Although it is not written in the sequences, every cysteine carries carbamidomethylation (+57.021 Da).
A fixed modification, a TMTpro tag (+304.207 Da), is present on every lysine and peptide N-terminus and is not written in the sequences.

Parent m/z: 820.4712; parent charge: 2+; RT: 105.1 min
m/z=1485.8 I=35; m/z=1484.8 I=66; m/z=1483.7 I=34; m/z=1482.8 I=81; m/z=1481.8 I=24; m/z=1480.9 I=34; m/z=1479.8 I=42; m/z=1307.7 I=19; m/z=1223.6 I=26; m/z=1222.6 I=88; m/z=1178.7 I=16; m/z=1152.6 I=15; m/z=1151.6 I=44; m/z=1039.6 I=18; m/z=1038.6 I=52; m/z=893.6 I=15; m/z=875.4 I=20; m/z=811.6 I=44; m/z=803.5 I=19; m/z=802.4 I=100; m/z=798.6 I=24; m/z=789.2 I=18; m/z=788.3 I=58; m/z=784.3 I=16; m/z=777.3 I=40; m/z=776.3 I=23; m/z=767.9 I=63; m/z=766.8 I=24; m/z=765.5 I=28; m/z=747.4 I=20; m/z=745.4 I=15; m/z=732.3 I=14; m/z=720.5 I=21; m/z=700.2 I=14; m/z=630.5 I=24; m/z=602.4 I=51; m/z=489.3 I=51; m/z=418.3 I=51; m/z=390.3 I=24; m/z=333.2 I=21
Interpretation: LALYQTAIESAR
Confidence: 0.99
Could also be: none close
Mods: only the fixed ones | Calculated monoisotopic mass: 1638.9266 Da | Precursor error: +0.8 ppm | Matched intensity: 43% | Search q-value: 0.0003 | Taxon: Homo sapiens | Observed mass: 1638.928 Da
Identified fragments: 333.2 is y3 | 390.3 is a1 | 418.3 is b1 | 489.3 is b2 | 602.4 is b3 | 747.4 is y7 or b4-H2O | 765.5 is b4 | 811.6 is parent-H2O²⁺ | 875.4 is y8 | 893.6 is b5 | 1038.6 is y9 | 1039.6 is y9+i | 1151.6 is y10 | 1152.6 is y10+i | 1178.7 is b8 | 1222.6 is y11 | 1223.6 is y11+i | 1307.7 is b9

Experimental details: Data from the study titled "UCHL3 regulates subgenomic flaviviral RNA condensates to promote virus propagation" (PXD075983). Origin (species): Homo sapiens. Conditions of this sample: strain: HEK293; material: streptavidin pulldown of cell lysate; extract: biotinylated proteins (BASU proximity labelling, streptavidin enrichment); mixed conditions: ZIKV sfRNA-BoxB or control RNA motif, Zika virus or mock infection. The protease here was trypsin. Instrument: Q Exactive HF, CID. The fragment scans are low resolution (about ±0.5 m/z).